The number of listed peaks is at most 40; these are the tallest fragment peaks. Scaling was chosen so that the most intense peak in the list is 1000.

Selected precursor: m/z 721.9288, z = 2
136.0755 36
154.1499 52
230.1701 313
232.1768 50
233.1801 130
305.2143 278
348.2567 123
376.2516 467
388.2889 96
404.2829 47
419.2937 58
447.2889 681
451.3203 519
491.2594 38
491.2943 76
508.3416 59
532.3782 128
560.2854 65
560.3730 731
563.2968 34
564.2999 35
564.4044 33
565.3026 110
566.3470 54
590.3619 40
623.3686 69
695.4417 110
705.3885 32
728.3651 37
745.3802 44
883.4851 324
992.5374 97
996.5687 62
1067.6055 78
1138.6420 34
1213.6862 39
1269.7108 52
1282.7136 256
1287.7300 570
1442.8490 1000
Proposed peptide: (+304.21)-AAIYPGDK(+304.21) [99%]
Calculated mass: 1441.8426 Da
Share of listed intensity explained: 67%
Order not fixed by the main ion series: Y4-P5
Matched peaks:
136.0755 36 immonium Y
154.1499 52 n/a
230.1701 313 n/a
232.1768 50 n/a
233.1801 130 n/a
305.2143 278 whole tag
348.2567 123 a1
376.2516 467 b1
388.2889 96 n/a
404.2829 47 n/a
419.2937 58 a2
447.2889 681 b2
451.3203 519 y1
491.2594 38 n/a
491.2943 76 n/a
508.3416 59 n/a
532.3782 128 a3
560.2854 65 n/a
560.3730 731 b3
563.2968 34 n/a
564.2999 35 n/a
564.4044 33 n/a
565.3026 110 n/a
566.3470 54 y2
590.3619 40 n/a
623.3686 69 y3
695.4417 110 n/a
705.3885 32 n/a
728.3651 37 n/a
745.3802 44 n/a
883.4851 324 y5
992.5374 97 b7
996.5687 62 y6
1067.6055 78 y7
1138.6420 34 n/a
1213.6862 39 n/a
1269.7108 52 n/a
1282.7136 256 n/a
1287.7300 570 n/a
1442.8490 1000 parent

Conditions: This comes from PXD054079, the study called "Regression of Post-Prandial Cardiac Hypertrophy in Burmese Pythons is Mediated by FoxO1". organism=Python bivittatus. Digestion: trypsin. What were the spectra measured on? Q Exactive HF-X. These are deconvoluted peaks, so an ion of higher charge, the precursor included, can appear at its 1+ m/z.